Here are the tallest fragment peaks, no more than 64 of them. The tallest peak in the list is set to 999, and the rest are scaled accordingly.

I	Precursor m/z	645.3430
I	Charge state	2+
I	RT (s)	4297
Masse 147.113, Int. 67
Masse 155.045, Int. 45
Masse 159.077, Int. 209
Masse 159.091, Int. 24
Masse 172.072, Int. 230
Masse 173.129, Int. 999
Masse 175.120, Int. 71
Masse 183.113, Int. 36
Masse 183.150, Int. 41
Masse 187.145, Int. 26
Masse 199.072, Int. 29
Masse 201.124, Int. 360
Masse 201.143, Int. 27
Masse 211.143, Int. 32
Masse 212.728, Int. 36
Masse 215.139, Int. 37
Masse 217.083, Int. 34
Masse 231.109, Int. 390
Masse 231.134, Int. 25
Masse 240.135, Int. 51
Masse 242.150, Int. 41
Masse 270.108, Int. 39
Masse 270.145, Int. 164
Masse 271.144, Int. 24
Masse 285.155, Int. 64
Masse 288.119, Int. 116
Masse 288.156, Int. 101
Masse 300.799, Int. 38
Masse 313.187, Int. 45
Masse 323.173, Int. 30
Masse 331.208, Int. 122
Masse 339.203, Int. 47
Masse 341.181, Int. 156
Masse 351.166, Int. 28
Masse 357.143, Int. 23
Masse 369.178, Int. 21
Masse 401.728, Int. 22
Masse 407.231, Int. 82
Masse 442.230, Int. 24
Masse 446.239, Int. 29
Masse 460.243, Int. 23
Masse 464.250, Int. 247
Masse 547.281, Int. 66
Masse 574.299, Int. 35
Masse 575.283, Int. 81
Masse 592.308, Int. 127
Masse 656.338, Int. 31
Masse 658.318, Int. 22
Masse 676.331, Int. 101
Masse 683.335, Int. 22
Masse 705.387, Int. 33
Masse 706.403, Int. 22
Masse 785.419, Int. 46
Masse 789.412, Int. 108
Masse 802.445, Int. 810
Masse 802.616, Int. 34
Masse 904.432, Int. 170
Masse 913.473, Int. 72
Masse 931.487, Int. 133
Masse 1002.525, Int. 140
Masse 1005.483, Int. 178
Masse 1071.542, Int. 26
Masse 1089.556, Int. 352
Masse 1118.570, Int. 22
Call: SLSAEPIQGPYK
Estimated confidence: 99%
Modifications: none
Molecular formula: C58H92N14O19
Precursor mass error: +4.0 ppm
Explained intensity: 67%
Backbone bonds with an ion: 9 of 11
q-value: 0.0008
Observed mass: 1288.671 Da
Specificity: one end was not made by the enzyme
Residues whose order the peaks leave open: S1-L2, P10-Y11
Fragment annotation:
mz,ion
147.113,y1
159.077,internal SA
173.129,a2
183.113,b2-H2O
183.150,internal PI-CO
201.124,b2
211.143,internal PI
242.150,internal IQ
270.108,internal SAE-H2O
270.145,b3-H2O
288.119,internal SAE
288.156,b3
339.203,internal PIQ
341.181,b4-H2O
401.728,y7++
407.231,y3
446.239,y4-H2O
464.250,y4
575.283,y5-NH3
592.308,y5
656.338,internal PIQGPY
705.387,y6
785.419,y7-NH3
802.445,y7
913.473,y8-H2O
931.487,y8
1002.525,y9
1071.542,y10-H2O
1089.556,y10

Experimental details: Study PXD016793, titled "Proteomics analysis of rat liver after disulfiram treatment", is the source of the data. This one is from Rattus norvegicus. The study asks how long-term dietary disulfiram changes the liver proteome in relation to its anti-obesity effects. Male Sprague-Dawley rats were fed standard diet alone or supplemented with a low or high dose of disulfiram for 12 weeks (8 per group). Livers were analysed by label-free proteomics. Conditions of this sample: strain: Sprague-Dawley; material: liver; treatment: disulfiram; dose: 100 mg/kg body weight; medium: standard diet; time: 12 weeks. Digestion protease: trypsin. Instrument = Q Exactive; fragmentation = HCD.